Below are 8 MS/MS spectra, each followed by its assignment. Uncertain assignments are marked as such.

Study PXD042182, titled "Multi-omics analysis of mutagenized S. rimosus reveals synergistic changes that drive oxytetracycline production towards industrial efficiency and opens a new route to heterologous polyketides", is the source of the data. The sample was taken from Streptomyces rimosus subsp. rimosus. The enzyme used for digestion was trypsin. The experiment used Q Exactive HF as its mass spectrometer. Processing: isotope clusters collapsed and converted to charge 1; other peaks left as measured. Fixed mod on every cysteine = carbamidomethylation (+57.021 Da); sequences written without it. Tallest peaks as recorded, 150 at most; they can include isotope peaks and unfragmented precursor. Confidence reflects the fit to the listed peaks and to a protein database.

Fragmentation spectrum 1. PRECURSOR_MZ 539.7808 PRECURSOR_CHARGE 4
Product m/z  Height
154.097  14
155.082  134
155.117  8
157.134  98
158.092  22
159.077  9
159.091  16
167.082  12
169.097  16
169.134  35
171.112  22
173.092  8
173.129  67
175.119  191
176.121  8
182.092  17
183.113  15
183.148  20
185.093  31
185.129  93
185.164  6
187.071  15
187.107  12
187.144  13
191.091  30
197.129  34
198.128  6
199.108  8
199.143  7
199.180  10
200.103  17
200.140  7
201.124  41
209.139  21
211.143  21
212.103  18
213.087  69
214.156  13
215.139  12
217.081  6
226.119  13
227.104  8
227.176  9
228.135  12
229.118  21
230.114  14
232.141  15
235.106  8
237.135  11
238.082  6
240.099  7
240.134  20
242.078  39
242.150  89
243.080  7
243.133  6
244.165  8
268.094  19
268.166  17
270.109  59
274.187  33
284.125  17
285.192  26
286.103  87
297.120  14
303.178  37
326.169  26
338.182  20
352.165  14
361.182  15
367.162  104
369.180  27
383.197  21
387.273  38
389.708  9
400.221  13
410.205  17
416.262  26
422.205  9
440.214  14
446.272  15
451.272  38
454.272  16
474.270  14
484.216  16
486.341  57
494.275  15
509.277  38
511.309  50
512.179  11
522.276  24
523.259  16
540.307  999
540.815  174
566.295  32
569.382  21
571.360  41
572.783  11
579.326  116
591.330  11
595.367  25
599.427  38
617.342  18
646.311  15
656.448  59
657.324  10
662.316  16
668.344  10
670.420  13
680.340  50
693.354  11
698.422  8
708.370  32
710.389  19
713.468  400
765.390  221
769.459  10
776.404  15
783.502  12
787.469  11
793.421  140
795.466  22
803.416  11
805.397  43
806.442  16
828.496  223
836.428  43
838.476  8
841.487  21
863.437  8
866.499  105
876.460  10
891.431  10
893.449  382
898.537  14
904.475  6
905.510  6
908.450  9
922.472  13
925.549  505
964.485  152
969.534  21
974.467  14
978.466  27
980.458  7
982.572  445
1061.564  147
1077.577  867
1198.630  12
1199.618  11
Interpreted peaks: 175.12 -> y1+ +R, 274.19 -> y2+ +V, 494.28 -> y4+ +YG, 591.33 -> y5+ +P, 922.47 -> y17++, 242.15 -> b2+ +IQ, 400.22 -> b4+ +AS, 657.32 -> b7+ +GAE, 158.09 -> y1-NH3+, 383.20 -> b4-NH3+, 440.21 -> b5-NH3+, 214.16 -> a2+, 285.19 -> a3+, 176.12 -> y1+ 13C
Putative peptide: IQASGAEVLQEPVDQPYGVR
ID confidence: tentative
Neutral mass: 2155.094 Da

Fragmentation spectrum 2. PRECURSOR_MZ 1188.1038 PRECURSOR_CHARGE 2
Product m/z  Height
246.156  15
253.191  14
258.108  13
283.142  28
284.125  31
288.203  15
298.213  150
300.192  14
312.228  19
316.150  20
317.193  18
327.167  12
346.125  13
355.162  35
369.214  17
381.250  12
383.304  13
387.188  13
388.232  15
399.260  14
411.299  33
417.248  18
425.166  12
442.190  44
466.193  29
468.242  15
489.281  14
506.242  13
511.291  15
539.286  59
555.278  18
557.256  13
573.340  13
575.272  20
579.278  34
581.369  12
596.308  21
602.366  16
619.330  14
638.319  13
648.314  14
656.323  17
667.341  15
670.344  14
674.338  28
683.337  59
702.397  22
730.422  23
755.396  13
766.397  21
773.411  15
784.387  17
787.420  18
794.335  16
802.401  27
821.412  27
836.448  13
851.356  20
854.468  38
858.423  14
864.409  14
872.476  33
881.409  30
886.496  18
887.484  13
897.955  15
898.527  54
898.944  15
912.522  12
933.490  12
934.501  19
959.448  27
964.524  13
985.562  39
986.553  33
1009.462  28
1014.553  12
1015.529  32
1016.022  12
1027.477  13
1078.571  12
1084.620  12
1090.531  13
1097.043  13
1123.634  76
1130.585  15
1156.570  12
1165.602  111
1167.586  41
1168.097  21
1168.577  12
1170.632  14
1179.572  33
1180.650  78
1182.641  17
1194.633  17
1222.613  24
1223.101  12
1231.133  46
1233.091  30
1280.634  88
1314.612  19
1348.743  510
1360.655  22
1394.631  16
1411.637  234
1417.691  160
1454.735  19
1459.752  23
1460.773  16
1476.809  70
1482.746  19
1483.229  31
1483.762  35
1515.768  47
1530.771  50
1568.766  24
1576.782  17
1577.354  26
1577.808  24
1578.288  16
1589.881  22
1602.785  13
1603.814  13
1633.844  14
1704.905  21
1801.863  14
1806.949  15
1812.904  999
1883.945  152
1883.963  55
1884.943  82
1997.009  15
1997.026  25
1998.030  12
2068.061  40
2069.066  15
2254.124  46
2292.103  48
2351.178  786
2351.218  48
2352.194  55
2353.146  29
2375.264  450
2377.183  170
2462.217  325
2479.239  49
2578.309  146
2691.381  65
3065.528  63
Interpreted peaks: 288.20 -> y2+ +LR, 417.25 -> y3+ +E, 702.40 -> y5+ +WV, 898.53 -> y7+ +PV, 1123.63 -> y10+ +PGA, 1180.65 -> y11+ +G, 1348.74 -> y13+ +PA, 1476.81 -> y14+ +Q, 1589.88 -> y15+ +L, 1704.91 -> y16+ +D, 442.19 -> b4+, 1027.48 -> b9+, 1459.75 -> y14-NH3+, 425.17 -> b4-NH3+, 881.41 -> b8-H2O+, 1009.46 -> b9-H2O+, 1179.57 -> parent-NH3++
Putative peptide: ENTPQTDLQPAGPGAPVWVELR
ID confidence: confident
Error: +0.6 ppm
Cleavages seen: 11 of 21
Neutral mass: 2374.193 Da

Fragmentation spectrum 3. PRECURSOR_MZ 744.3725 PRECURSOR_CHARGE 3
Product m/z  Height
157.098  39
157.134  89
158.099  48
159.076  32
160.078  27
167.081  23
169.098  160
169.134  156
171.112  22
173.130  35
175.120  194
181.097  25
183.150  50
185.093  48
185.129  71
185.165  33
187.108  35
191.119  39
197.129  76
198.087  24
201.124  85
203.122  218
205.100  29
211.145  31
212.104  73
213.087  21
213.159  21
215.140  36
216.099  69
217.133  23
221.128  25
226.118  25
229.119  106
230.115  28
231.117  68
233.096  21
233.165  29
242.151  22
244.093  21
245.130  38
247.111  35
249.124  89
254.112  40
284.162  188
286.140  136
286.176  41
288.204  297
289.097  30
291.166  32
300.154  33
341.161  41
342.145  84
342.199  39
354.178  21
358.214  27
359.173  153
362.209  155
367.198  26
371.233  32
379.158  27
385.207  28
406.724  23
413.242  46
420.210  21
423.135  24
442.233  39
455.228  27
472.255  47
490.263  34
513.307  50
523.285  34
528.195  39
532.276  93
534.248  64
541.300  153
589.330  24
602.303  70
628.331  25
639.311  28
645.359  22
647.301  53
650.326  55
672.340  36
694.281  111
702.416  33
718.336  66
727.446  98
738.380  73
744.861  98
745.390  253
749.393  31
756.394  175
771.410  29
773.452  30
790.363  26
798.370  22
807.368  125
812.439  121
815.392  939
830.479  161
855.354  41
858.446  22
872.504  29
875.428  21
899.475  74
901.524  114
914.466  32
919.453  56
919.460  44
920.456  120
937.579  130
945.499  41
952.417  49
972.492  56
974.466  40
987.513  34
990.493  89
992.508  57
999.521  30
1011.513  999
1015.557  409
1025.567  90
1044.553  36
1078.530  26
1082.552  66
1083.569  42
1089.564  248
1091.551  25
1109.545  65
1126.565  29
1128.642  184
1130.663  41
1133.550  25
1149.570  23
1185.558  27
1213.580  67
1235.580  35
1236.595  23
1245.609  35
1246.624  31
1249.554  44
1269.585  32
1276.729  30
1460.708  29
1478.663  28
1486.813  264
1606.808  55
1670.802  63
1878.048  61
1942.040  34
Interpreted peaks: 175.12 -> y1+ +R, 288.20 -> y2+ +L, 532.28 -> y4+ +ED, 647.30 -> y5+ +D, 718.34 -> y6+ +A, 815.39 -> y7+ +P, 914.47 -> y8+ +V, 1011.51 -> y9+ +P, 1082.55 -> y10+ +A, 1245.61 -> y11+ +Y, 1460.71 -> y13+ +SQ, 231.12 -> b2+ +MV, 672.34 -> b7+, 771.41 -> b8+ +V, 858.45 -> b9+ +S, 1149.57 -> b11+ +QY, 798.37 -> y7-NH3+, 203.12 -> a2+, 284.16 -> int. VPS, 385.21 -> int. PSSL, 442.23 -> int. PSSLG, 528.20 -> int. PADED, 541.30 -> int. PSSLGV, 1246.62 -> y11+ 13C
Putative peptide: MVPSSLGVSQYAPVPADEDLR
ID confidence: confident
Error: +0.8 ppm
Cleavages seen: 14 of 20
Neutral mass: 2230.096 Da

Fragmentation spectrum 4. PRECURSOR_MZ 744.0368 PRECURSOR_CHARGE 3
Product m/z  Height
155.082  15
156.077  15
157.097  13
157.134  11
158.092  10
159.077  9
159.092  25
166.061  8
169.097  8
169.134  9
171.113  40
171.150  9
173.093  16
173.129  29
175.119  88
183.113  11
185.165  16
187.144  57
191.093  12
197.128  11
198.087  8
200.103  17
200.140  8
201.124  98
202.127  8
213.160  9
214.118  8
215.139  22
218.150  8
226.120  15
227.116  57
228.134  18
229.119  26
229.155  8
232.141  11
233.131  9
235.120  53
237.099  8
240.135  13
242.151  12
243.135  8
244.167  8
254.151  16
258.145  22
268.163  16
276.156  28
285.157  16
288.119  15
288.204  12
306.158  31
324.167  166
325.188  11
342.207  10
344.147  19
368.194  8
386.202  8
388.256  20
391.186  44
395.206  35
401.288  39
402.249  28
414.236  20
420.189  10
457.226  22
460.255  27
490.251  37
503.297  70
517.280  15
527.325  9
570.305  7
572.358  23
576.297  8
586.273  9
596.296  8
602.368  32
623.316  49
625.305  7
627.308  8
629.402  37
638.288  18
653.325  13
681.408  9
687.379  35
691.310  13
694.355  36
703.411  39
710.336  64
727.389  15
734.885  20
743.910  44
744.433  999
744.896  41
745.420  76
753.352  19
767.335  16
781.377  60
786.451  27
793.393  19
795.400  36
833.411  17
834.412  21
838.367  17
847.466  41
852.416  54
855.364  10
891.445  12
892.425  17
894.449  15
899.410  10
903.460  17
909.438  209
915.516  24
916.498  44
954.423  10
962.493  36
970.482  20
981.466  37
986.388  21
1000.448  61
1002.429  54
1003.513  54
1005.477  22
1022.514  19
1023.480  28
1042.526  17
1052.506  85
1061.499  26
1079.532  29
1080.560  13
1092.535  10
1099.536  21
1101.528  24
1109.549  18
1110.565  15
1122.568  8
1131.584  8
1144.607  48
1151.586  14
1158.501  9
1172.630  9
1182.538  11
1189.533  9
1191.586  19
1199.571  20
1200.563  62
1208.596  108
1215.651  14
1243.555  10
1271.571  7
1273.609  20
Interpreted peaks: 276.16 -> y2+ +EK, 391.19 -> y3+ +D, 490.25 -> y4+ +V, 653.33 -> y5+ +Y, 710.34 -> y6+ +G, 781.38 -> y7+ +A, 909.44 -> y9+ +GA, 1022.51 -> y10+ +I, 1079.53 -> y11+ +G, 215.14 -> b2+ +TI, 625.31 -> b6+, 753.35 -> b7+ +Q, 852.42 -> b8+ +V, 981.47 -> b9+ +E, 1052.51 -> b10+ +A, 1151.59 -> b11+ +V, 576.30 -> b11++, 1208.60 -> b12+ +G, 258.15 -> y2-H2O+, 1005.48 -> y10-NH3+, 197.13 -> b2-H2O+, 834.41 -> b8-H2O+, 1191.59 -> b12-NH3+, 596.30 -> b12-NH3++, 187.14 -> a2+, 200.10 -> int. GAA, 228.13 -> int. AVG, 242.15 -> int. IGA, 344.15 -> int. VDE
Putative peptide: TISADHQVEAVGIGAAGYVDEK
ID confidence: confident
Error: -1.2 ppm
Cleavages seen: 15 of 21
Neutral mass: 2229.089 Da

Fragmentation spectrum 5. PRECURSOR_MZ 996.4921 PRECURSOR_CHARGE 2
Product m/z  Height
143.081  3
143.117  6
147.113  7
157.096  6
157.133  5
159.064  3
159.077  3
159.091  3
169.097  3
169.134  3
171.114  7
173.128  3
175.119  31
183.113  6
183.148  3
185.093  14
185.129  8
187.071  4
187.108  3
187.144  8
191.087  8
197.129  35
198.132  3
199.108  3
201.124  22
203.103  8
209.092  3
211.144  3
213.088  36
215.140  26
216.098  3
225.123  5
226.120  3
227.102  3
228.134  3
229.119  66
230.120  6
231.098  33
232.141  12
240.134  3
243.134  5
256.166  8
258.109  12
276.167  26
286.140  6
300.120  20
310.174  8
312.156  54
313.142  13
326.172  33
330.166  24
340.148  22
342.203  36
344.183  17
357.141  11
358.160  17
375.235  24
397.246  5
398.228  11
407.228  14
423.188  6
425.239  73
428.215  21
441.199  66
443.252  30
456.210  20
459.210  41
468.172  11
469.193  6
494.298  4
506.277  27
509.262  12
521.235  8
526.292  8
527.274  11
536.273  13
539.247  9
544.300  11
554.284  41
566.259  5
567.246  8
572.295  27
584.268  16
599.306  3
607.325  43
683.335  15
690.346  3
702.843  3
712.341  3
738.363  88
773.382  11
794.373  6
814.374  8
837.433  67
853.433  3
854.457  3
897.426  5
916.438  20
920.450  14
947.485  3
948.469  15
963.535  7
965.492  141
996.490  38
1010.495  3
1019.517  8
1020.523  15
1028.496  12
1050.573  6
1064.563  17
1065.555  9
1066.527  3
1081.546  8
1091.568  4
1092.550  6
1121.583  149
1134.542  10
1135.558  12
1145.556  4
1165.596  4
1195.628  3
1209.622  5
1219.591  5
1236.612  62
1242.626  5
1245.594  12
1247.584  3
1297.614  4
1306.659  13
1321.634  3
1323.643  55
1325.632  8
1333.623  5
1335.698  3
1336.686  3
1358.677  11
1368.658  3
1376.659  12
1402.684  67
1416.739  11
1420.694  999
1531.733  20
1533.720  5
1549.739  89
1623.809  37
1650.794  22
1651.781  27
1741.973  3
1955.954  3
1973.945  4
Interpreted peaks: 175.12 -> y1+ +R, 276.17 -> y2+ +T, 375.24 -> y3+ +V, 506.28 -> y4+ +M, 607.33 -> y5+ +T, 738.36 -> y6+ +M, 837.43 -> y7+ +V, 965.49 -> y8+ +Q, 1064.56 -> y9+ +V, 1121.58 -> y10+ +G, 1236.61 -> y11+ +D, 1323.64 -> y12+ +S, 1420.69 -> y13+ +P, 1549.74 -> y14+ +E, 1650.79 -> y15+ +T, 229.12 -> b2+ +LD, 342.20 -> b3+ +L, 443.25 -> b4+ +T, 572.30 -> b5+ +E, 947.49 -> y8-H2O+, 948.47 -> y8-NH3+, 1219.59 -> y11-NH3+, 1402.68 -> y13-H2O+, 1531.73 -> y14-H2O+, 425.24 -> b4-H2O+, 554.28 -> b5-H2O+, 201.12 -> a2+, 544.30 -> a5+, 996.49 -> parent++, 157.10 -> int. GV, 185.09 -> int. PS, 187.14 -> int. LT-CO, 197.13 -> int. LT-H2O, 199.11 -> int. EP-CO, 203.10 -> int. TE-CO, 209.09 -> int. EP-H2O, 213.09 -> int. TE-H2O, 215.14 -> int. LT, 227.10 -> int. EP, 228.13 -> int. VQ, 231.10 -> int. TE, 300.12 -> int. PSD, 312.16 -> int. DLT-H2O, 326.17 -> int. LTE-H2O, 330.17 -> int. DLT, 344.18 -> int. LTE, 357.14 -> int. PSDG, 456.21 -> int. PSDGV, 459.21 -> int. DLTE, 584.27 -> int. PSDGVQ, 198.13 -> int. LT-H2O 13C, 230.12 -> b2+ 13C
Putative peptide: LDLTEPSDGVQVMTMVTR
ID confidence: confident
Error: -0.4 ppm
Cleavages seen: 16 of 17
Neutral mass: 1990.970 Da

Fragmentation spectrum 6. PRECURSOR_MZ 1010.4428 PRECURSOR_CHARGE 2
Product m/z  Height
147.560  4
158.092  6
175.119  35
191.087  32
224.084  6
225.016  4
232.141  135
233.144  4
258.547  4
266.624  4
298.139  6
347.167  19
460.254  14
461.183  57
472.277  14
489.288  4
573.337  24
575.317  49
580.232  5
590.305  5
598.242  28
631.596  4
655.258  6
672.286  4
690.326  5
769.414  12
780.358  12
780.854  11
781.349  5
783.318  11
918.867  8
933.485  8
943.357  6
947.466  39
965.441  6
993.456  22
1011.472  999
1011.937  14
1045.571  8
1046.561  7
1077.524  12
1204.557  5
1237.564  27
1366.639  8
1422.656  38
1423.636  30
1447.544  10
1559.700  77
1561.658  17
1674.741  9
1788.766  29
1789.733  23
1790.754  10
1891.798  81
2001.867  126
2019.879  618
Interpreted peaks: 175.12 -> y1+ +R, 232.14 -> y2+ +G, 347.17 -> y3+ +D, 460.25 -> y4+ +L, 573.34 -> y5+ +L, 933.49 -> y8+ +CTV, 1077.52 -> y10+ +GS, 1237.56 -> y11+ +C, 1422.66 -> y13+ +GQ, 1559.70 -> y14+ +H, 780.36 -> y14++, 1674.74 -> y15+ +D, 1891.80 -> y17+ +GC, 461.18 -> b4+, 598.24 -> b5+ +H, 655.26 -> b6+ +G, 783.32 -> b7+ +Q, 943.36 -> b8+ +C, 1447.54 -> b13+, 1788.77 -> b16+ +LLD, 158.09 -> y1-NH3+, 580.23 -> b5-H2O+, 2019.88 -> parent+, 233.14 -> y2+ 13C, 780.85 -> y14++ 13C, 781.35 -> y14++ 13C2
Putative peptide: KGCDHGQCGSCTVLLDGR
ID confidence: confident
Error: -0.5 ppm
Cleavages seen: 13 of 17
Neutral mass: 2018.871 Da

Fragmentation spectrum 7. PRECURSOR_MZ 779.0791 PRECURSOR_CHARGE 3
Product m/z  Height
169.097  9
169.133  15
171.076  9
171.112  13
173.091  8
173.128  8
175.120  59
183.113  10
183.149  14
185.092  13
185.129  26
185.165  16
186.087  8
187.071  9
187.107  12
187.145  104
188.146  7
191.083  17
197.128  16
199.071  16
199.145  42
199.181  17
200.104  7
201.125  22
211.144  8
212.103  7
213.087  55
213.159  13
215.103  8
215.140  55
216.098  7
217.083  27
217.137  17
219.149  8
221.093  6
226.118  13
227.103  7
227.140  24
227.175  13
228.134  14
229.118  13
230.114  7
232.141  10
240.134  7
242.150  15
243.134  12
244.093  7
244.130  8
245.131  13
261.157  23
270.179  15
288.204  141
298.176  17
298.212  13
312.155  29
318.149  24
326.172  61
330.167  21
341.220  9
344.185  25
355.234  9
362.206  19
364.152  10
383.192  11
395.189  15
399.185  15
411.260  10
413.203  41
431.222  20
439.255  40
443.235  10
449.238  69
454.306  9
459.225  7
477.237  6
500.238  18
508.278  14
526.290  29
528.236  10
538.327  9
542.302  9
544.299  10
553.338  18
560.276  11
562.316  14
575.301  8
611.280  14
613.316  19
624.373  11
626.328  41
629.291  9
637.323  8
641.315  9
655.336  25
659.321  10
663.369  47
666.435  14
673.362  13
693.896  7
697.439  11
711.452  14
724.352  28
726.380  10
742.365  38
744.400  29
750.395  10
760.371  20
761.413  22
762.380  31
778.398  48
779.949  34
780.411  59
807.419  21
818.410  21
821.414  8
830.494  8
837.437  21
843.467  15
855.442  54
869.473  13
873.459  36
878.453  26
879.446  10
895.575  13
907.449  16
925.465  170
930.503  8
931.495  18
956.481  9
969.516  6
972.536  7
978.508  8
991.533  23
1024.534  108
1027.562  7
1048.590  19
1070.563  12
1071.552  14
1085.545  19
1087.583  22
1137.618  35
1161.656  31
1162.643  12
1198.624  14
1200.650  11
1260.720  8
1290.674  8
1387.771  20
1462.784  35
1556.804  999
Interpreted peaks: 261.16 -> y2+ +NK, 362.21 -> y3+ +T, 449.24 -> y4+ +S, 562.32 -> y5+ +L, 663.37 -> y6+ +T, 925.47 -> y8+ +FD, 1024.53 -> y9+ +V, 1137.62 -> y10+ +L, 1462.78 -> y13+ +PDL, 215.14 -> b2+ +TI, 344.19 -> b3+ +E, 544.30 -> b5+ +SI, 760.37 -> b7+ +SE, 873.46 -> b8+ +L, 1085.55 -> b10+ +PD, 1198.62 -> b11+ +L, 244.13 -> y2-NH3+, 173.09 -> y3-NH3++, 907.45 -> y8-H2O+, 197.13 -> b2-H2O+, 326.17 -> b3-H2O+, 413.20 -> b4-H2O+, 526.29 -> b5-H2O+, 613.32 -> b6-H2O+, 742.37 -> b7-H2O+, 855.44 -> b8-H2O+, 187.15 -> a2+, 312.16 -> int. IES-H2O, 330.17 -> int. IES, 364.15 -> int. FDT, 439.26 -> int. LPDL, 477.24 -> int. FDTL, 538.33 -> int. PDLLV, 188.15 -> a2+ 13C
Putative peptide: TIESISELPDLLVFDTLSTNK
ID confidence: confident
Error: -2.2 ppm
Cleavages seen: 14 of 20
Neutral mass: 2334.215 Da

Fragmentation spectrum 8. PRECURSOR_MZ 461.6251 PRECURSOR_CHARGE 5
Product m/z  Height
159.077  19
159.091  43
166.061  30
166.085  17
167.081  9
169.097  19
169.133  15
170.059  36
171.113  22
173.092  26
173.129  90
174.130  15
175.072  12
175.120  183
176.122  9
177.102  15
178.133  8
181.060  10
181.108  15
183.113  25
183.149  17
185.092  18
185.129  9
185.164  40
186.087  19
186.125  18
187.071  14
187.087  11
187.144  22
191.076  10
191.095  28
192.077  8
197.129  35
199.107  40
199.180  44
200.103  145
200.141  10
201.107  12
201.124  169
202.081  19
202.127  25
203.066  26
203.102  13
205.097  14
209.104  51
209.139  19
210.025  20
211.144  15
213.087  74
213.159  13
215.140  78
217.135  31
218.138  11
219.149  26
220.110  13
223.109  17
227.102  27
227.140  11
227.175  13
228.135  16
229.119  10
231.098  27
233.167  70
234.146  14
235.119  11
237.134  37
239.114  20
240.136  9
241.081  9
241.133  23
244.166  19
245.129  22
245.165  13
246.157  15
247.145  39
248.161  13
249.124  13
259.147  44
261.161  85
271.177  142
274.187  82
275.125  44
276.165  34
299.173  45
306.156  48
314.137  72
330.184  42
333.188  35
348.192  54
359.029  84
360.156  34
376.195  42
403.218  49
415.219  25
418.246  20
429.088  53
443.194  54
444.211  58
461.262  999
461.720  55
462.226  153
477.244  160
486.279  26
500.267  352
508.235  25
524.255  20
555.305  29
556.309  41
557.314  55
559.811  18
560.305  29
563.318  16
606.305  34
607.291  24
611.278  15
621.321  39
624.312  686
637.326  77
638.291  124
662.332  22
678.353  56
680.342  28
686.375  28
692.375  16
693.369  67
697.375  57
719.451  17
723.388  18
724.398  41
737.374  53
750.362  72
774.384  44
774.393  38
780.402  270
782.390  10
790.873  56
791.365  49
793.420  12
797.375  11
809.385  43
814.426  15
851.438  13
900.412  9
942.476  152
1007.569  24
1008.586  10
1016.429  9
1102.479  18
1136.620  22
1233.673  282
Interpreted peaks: 175.12 -> y1+ +R, 500.27 -> y4+ +PPM, 637.33 -> y5+ +H, 774.38 -> y6+ +H, 942.48 -> y8+ +PA, 790.87 -> y14++, 201.12 -> b2+ +LS, 183.11 -> b2-H2O+, 173.13 -> a2+, 306.16 -> int. AHP, 176.12 -> y1+ 13C, 202.13 -> b2+ 13C
Putative peptide: LSDLSAHPSSYGFPAHHPPMR
ID confidence: fairly confident
Error: -0.6 ppm
Cleavages seen: 7 of 20
Neutral mass: 2303.089 Da